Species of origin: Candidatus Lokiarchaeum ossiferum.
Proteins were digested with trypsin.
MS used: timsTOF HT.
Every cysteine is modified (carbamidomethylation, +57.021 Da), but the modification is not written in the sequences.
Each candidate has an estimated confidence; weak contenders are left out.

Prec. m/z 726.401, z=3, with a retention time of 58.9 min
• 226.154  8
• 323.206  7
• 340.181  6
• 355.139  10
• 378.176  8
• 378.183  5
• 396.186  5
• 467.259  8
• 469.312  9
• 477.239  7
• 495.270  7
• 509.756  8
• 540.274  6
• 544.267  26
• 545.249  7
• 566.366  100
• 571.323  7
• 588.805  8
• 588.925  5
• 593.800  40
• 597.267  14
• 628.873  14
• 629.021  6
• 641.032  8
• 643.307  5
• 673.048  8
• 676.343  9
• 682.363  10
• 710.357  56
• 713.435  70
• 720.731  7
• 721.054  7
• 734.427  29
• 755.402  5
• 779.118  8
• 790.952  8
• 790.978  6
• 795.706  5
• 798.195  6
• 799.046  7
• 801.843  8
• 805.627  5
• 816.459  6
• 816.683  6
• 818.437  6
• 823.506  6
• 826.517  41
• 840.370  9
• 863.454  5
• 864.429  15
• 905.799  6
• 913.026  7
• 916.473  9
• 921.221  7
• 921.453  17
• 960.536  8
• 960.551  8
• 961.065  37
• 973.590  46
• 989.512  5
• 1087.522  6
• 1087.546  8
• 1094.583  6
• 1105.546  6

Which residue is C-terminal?
Lysine, i.e. K.

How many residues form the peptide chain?
The peptide has 20 residues.

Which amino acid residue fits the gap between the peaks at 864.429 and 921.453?
The two peaks differ by 57.024; this matches glycine (G), residue mass 57.021.

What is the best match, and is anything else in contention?
1. CPPPELLGGPSVFIFPPKPK - confident, 99%

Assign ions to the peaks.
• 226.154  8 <y2-H2O>
• 323.206  7 <internal-PPK>
• 340.181  6 <?>
• 355.139  10 <b3>
• 378.176  8 <?>
• 378.183  5 <?>
• 396.186  5 <?>
• 467.259  8 <?>
• 469.312  9 <y4>
• 477.239  7 <?>
• 495.270  7 <?>
• 509.756  8 <?>
• 540.274  6 <?>
• 544.267  26 <?>
• 545.249  7 <?>
• 566.366  100 <y5>
• 571.323  7 <?>
• 588.805  8 <?>
• 588.925  5 <?>
• 593.800  40 <?>
• 597.267  14 <?>
• 628.873  14 <y11 2+>
• 629.021  6 <?>
• 641.032  8 <?>
• 643.307  5 <?>
• 673.048  8 <?>
• 676.343  9 <?>
• 682.363  10 <?>
• 710.357  56 <?>
• 713.435  70 <y6>
• 720.731  7 <precursor-NH3 3+>
• 721.054  7 <?>
• 734.427  29 <?>
• 755.402  5 <?>
• 779.118  8 <?>
• 790.952  8 <?>
• 790.978  6 <?>
• 795.706  5 <?>
• 798.195  6 <?>
• 799.046  7 <?>
• 801.843  8 <?>
• 805.627  5 <?>
• 816.459  6 <?>
• 816.683  6 <?>
• 818.437  6 <?>
• 823.506  6 <?>
• 826.517  41 <y7>
• 840.370  9 <?>
• 863.454  5 <?>
• 864.429  15 <b8>
• 905.799  6 <?>
• 913.026  7 <?>
• 916.473  9 <?>
• 921.221  7 <?>
• 921.453  17 <b9>
• 960.536  8 <?>
• 960.551  8 <y18 2+>
• 961.065  37 <?>
• 973.590  46 <y8>
• 989.512  5 <?>
• 1087.522  6 <b11-H2O>
• 1087.546  8 <?>
• 1094.583  6 <?>
• 1105.546  6 <b11>

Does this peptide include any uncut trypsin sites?
None present.

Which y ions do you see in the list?
y4, y5, y6, y7, y8, y11 and y18.

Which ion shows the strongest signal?
For m/z 566.366, the assignment is y5: the last 5 residues (PPKPK), charge 1+.